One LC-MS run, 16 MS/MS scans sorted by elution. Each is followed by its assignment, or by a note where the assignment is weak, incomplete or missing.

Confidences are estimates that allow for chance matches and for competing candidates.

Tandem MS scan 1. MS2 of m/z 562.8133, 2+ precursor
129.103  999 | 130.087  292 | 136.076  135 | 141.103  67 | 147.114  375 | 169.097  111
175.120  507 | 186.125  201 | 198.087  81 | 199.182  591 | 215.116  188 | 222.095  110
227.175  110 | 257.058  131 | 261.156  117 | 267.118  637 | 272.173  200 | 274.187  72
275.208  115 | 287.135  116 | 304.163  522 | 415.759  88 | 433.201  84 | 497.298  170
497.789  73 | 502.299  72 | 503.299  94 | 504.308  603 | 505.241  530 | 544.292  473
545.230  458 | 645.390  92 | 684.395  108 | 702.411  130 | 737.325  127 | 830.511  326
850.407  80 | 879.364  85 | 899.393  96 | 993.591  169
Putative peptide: MYK[Carbamidomethyl]EQIKK (0.40); else MYKE[Carbamidomethyl]QIKK (0.35)
Neutral mass: 1123.612 Da
Explained peaks, taking the likeliest candidate: y_1-H2O 129.10, a_2 267.12, y_1 147.11, y_6 830.51, y_1-NH3 130.09, y_7++ 497.30, y_7 993.59, Imm-Y 136.08, b_5 737.33, y_2 275.21, y_5 645.39, y_6++ 415.76, b_6 850.41

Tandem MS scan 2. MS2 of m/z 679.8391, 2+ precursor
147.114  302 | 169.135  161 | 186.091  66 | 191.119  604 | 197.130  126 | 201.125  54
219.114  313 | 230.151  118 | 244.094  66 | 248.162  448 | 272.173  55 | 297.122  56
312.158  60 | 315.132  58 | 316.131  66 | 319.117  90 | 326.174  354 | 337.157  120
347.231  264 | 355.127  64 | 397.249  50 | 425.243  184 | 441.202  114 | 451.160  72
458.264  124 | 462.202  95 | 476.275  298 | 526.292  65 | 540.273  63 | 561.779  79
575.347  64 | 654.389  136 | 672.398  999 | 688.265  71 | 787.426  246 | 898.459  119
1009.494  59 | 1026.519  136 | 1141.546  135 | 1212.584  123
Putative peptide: FANE[Dehydrated]QDPVEVTK (0.85)
Neutral mass: 1357.664 Da
Explained peaks: y_6 672.40, a_2 191.12, y_2 248.16, int PVE 326.17, b_2 219.11, y_1 147.11, y_4 476.28, y_3 347.23, y_7 787.43, int PVEV 425.24, int PV-CO 169.14, y_9 1026.52, y_6-H2O 654.39, int PV 197.13, y_4-H2O 458.26, y_8-NH3 898.46, y_2-H2O 230.15, int DPVE 441.20, y_10-H2O++ 561.78, int QD 244.09, int AN 186.09, b_3-NH3 316.13, int PVEVT 526.29, y_5 575.35, int E[Dehydrated]QD 355.13, int DPV 312.16, y_9-NH3 1009.49, int ANE[Dehydrated] 297.12, int VT 201.13

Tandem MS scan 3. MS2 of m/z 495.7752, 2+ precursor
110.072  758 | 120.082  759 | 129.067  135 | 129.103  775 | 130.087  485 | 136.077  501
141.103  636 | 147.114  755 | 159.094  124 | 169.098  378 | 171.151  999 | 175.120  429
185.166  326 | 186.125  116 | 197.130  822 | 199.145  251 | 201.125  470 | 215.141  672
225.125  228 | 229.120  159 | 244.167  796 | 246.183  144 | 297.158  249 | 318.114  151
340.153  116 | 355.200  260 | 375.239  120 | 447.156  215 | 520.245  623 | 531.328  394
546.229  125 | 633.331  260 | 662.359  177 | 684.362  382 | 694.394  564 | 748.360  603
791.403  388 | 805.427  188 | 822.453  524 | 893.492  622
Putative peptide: PAQYGVSLR (0.99)
Neutral mass: 989.536 Da
Explained peaks: a_2 141.10, y_8 893.49, y_6 694.39, y_7 822.45, Imm-Y 136.08, y_1 175.12, y_5 531.33, b_2 169.10, b_3 297.16, y_7-NH3 805.43, y_3 375.24

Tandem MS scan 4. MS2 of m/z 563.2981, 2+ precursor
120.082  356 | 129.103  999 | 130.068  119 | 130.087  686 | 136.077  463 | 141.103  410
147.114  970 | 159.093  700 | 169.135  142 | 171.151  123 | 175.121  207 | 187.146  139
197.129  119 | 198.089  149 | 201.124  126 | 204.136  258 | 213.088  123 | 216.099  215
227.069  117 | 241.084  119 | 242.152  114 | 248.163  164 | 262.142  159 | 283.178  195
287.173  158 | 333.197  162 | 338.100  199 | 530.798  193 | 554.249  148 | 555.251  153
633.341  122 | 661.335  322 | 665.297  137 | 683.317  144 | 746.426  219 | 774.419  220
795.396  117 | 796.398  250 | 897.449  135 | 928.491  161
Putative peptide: RDELFIM[Oxidation]GK via the M+1 peak (0.99)
Neutral mass: 1124.582 Da (M+1 peak)
Explained peaks: y_1-H2O 129.10, y_1 147.11, y_1-NH3 130.09, Imm-F 120.08, b_5 661.34, y_2 204.14, b_6 774.42, y_3-CH4SO 287.17

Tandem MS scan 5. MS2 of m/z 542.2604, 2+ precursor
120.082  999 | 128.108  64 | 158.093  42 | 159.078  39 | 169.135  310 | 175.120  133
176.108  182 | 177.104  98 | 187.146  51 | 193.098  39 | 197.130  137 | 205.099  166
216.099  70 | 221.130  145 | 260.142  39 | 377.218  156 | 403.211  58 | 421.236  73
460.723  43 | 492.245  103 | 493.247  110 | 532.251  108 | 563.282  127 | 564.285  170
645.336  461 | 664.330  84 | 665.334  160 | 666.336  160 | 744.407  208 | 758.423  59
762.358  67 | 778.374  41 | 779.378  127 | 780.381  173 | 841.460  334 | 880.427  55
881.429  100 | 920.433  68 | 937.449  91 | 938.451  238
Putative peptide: FGTNTADTTR (0.99)
Neutral mass: 1082.506 Da
Explained peaks: Imm-F 120.08, b_2 205.10, y_3 377.22, y_1 175.12, y_5 563.28, y_4 492.25, a_2 177.10, y_6 664.33, y_1-NH3 158.09, y_7 778.37

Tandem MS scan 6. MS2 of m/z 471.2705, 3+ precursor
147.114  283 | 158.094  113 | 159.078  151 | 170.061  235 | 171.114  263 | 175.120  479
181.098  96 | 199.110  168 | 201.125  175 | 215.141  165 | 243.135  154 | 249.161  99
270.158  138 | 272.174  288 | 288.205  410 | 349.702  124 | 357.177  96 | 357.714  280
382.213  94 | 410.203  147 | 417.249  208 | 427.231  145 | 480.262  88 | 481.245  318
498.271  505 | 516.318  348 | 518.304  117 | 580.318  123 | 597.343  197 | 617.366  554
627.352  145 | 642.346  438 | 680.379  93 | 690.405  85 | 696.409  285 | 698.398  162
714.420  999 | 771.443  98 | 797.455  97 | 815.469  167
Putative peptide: [Acetyl]-KAANAVTPTVELR (0.90)
Neutral mass: 1410.790 Da
Explained peaks: y_6 714.42, y_5 617.37, b_5 498.27, y_1 175.12, y_2 288.21, y_4 516.32, b_5-NH3 481.25, y_6-H2O 696.41, y_6++ 357.71, b_1 171.11, y_3 417.25, b_6 597.34, int VT 201.13, int TP 199.11, y_7 815.47, int EL-CO 215.14, int EL 243.14, b_4-NH3 410.20, b_4 427.23, b_7++ 349.70, b_6-NH3 580.32, y_1-NH3 158.09, y_7-H2O 797.46, int TP-H2O 181.10, b_7-H2O 680.38, b_5-H2O 480.26

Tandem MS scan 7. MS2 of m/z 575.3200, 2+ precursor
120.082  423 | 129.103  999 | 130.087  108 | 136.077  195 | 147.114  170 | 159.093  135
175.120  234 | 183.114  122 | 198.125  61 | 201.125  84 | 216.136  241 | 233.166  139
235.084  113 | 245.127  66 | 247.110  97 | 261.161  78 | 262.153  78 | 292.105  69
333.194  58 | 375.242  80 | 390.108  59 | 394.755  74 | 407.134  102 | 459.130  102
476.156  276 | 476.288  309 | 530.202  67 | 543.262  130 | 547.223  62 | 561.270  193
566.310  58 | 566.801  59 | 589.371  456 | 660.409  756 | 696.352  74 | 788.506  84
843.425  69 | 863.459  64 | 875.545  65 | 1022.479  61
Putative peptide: [Glu->pyro-Glu]-EYSKALTLSR (0.75)
Neutral mass: 1148.625 Da
Explained peaks: y_6 660.41, y_5 589.37, y_4 476.29, int SK 216.14, y_1 175.12, Imm-Y 136.08, b_5 561.27, b_5-H2O 543.26, int LS-H2O 183.11, a_2 247.11, int LS 201.13, y_7 788.51, y_3 375.24, y_2 262.15, y_7++ 394.76, y_2-NH3 245.13, y_8 875.55, int SK-H2O 198.13, p-H2O++ 566.31

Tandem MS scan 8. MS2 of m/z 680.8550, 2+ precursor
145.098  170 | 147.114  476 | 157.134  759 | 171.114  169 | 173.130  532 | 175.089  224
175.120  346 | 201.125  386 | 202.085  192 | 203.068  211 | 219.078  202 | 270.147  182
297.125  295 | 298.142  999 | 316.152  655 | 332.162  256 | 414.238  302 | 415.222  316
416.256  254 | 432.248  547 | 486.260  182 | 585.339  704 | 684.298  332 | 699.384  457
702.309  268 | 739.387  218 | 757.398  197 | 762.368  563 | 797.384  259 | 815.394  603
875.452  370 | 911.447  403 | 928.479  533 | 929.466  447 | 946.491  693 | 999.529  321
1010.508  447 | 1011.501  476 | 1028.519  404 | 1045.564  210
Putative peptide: DSLVAISQDP[Oxidation]ATK (0.70)
Neutral mass: 1359.695 Da
Explained peaks: b_3-H2O 298.14, y_9 946.49, b_3 316.15, y_7 762.37, y_4 432.25, y_9-H2O 928.48, int SL-CO 173.13, y_1 147.11, b_9 929.47, b_9-H2O 911.45, int SL 201.13, y_8 875.45, b_4 415.22, y_4-H2O 414.24, b_2 203.07, y_10 1045.56, b_5 486.26, int VA 171.11

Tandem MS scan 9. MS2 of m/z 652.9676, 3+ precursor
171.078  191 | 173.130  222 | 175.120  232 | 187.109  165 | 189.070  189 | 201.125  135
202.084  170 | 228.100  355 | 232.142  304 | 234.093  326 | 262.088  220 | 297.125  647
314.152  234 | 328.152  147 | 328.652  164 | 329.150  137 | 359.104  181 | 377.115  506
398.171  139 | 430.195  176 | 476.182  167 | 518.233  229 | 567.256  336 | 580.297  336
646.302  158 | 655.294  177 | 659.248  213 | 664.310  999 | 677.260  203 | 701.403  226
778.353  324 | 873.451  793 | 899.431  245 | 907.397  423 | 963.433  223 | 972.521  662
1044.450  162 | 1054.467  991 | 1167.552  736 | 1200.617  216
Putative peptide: C[Carbamidomethyl]TDVNSIIFENPHN[Ammonia-loss]GEK (0.70)
Neutral mass: 1955.881 Da
Explained peaks: y_6 664.31, y_9 1054.47, y_10 1167.55, b_3 377.12, y_8 907.40, y_5 567.26, a_2 234.09, y_7 778.35, int SI-CO 173.13, b_2 262.09, b_6-H2O 659.25, b_6 677.26, b_3-H2O 359.10, y_4 430.20, int NS 202.08, b_4 476.18, y_6-H2O 646.30, int DVN 329.15, int SI 201.13

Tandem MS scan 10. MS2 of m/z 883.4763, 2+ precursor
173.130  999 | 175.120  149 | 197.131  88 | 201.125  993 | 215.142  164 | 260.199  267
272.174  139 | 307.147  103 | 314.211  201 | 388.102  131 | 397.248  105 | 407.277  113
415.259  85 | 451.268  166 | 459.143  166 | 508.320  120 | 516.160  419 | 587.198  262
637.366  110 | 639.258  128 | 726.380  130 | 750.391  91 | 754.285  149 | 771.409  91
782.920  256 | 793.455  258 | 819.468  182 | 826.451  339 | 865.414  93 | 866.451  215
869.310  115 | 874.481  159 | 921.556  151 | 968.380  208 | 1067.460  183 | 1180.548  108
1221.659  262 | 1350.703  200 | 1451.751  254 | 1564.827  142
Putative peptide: TVLTEGNEKGVETFLK via the M+1 peak (0.99)
Neutral mass: 1764.938 Da (M+1 peak)
Explained peaks: a_2 173.13, b_2 201.13, y_2 260.20, y_11 1221.66, y_7 793.46, y_14++ 782.92, y_13 1451.75, b_3 314.21, y_12 1350.70, int LT 215.14, y_8 921.56, y_14 1564.83, y_13++ 726.38, y_4 508.32, y_5 637.37, b_4-H2O 397.25, int LT-H2O 197.13, b_4 415.26

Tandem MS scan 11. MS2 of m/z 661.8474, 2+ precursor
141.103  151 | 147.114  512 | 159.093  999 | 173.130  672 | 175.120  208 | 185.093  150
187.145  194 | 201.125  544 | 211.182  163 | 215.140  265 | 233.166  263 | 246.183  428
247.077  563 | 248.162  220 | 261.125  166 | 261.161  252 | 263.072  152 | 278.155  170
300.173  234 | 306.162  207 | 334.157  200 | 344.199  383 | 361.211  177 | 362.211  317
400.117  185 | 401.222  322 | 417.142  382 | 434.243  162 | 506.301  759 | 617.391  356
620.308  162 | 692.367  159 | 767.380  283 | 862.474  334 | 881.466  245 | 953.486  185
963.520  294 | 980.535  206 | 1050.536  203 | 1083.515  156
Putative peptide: SIAPSVFGAVDMK via the M+1 peak (0.99)
Neutral mass: 1321.680 Da (M+1 peak)
Explained peaks: a_2 173.13, b_2 201.13, y_1 147.11, y_7 767.38, y_10 1050.54, y_9 953.49, y_2 278.16, y_2-NH3 261.13, y_6 620.31

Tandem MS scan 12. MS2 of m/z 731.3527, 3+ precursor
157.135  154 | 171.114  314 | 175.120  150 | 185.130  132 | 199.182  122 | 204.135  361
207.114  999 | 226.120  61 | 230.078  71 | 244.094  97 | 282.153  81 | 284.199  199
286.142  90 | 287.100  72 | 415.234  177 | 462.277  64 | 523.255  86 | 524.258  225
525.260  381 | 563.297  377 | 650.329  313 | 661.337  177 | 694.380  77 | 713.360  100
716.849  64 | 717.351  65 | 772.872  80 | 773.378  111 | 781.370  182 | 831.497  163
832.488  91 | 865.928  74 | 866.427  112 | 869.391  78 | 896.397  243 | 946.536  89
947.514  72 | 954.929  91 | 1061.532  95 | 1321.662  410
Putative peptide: GLLGDGN[Deamidated]NEPYDDFRLPNGK (0.40); else GLLGDGNN[Deamidated]EPYDDFRLPNGK (0.40)
Neutral mass: 2191.036 Da
Explained peaks, taking the likeliest candidate: y_11 1321.66, y_2 204.14, b_2 171.11, b_3 284.20, y_11++ 661.34, y_4 415.23, y_17++ 954.93, int LGD 286.14, int GN[Deamidated]N 287.10, int GDG 230.08, y_12-H2O++ isotope 717.35, y_12-H2O++ 716.85

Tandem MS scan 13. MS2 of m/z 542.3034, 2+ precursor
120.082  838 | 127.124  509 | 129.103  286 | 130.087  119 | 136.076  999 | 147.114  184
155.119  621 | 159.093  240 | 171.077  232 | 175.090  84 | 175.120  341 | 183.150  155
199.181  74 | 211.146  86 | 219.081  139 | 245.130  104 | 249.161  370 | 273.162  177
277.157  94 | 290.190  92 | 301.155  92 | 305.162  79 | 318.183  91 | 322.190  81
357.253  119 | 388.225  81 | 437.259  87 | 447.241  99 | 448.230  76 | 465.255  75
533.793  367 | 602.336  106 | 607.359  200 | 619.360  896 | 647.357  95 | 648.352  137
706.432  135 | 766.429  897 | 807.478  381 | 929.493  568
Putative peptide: [Delta:H(2)C(2)]-KYFPLSFR (0.90)
Neutral mass: 1082.592 Da
Explained peaks: Imm-Y 136.08, y_6 766.43, y_5 619.36, Imm-F 120.08, b_1 155.12, y_7 929.49, a_1 127.12, p-NH3++ 533.79, y_1 175.12, int PL-CO 183.15, y_5-NH3 602.34, int FP 245.13, b_3-H2O 447.24, b_2-NH3 301.16, a_2 290.19, b_2 318.18, a_3 437.26, int PL 211.15, y_2 322.19, y_2-NH3 305.16, b_3-NH3 448.23, b_3 465.26

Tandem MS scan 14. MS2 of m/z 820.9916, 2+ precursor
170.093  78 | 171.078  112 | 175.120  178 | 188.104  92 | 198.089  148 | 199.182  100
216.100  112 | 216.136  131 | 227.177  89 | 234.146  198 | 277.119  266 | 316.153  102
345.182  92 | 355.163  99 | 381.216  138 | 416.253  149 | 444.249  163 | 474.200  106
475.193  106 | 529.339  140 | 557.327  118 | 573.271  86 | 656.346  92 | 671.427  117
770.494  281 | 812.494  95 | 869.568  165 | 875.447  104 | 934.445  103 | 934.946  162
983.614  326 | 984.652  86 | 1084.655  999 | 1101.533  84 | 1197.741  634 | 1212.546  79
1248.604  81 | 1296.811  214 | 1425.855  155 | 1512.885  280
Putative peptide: KSEVITNVVNK[Formyl]LIR (0.90)
Neutral mass: 1639.969 Da
Explained peaks: y_9 1084.66, y_10 1197.74, y_8 983.61, y_6 770.49, y_13 1512.89, y_11 1296.81, y_1 175.12, y_7 869.57, b_4 444.25, y_12 1425.86, a_4 416.25, int TN-H2O 198.09, b_2 216.14, y_5 671.43, int TN 216.10, int SEV 316.15, int LI-CO 199.18, b_3 345.18, int TN-CO 188.10, int LI 227.18

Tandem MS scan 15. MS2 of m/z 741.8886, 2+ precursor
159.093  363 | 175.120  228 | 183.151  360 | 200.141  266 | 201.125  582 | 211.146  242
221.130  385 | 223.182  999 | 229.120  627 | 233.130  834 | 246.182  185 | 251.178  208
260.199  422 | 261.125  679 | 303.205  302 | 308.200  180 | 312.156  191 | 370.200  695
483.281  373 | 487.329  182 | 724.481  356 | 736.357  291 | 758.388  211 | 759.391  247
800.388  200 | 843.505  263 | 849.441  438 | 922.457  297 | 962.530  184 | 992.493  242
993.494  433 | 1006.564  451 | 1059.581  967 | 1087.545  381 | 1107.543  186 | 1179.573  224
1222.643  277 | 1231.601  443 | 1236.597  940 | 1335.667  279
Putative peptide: YPYPILYD[Dehydrated]TDLK (0.35); else YPYPILYDTD[Dehydrated]LK (0.30); else YPYPILYDT[Dehydrated]DLK (0.20)
Neutral mass: 1481.763 Da
Explained peaks, taking the likeliest candidate: y_9 1059.58, a_2 233.13, b_2 261.13, y_7 849.44, y_2 260.20, y_6 736.36, y_10 1222.64, y_8 962.53

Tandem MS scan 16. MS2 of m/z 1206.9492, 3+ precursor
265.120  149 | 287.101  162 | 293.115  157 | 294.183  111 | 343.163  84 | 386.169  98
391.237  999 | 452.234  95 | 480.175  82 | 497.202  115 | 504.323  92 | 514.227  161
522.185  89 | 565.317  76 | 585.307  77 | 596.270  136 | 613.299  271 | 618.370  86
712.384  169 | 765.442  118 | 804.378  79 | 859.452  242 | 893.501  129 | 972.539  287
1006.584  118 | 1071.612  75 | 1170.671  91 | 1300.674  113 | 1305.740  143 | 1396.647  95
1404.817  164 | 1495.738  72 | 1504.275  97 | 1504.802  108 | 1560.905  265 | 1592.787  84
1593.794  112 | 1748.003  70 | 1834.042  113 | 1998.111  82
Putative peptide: NIDGNVGFM[Oxidation]DTLSNQYSSVGVVNK[Carbamidomethyl]LQFNIPFK (0.40)
Neutral mass: 3617.826 Da
Explained peaks: y_3 391.24, b_6 613.30, y_13 1560.91, y_11 1404.82, int DGN 287.10, b_5 514.23, y_10 1305.74, b_6-NH3 596.27, y_7 893.50, y_6 765.44, y_8 1006.58, b_5-NH3 497.20, y_16 1834.04, y_2 294.18, int DGNV 386.17, y_4 504.32, y_5 618.37, b_3 343.16, a_6 585.31

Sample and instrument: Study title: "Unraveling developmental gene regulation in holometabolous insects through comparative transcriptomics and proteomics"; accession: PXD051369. Sample source (organism): Bombyx mori. Sample conditions: material: whole animal; time: egg, freshly laid (white); stage: egg. Cleavage enzyme: trypsin. MS/MS on Orbitrap Exploris 480, fragmentation by HCD.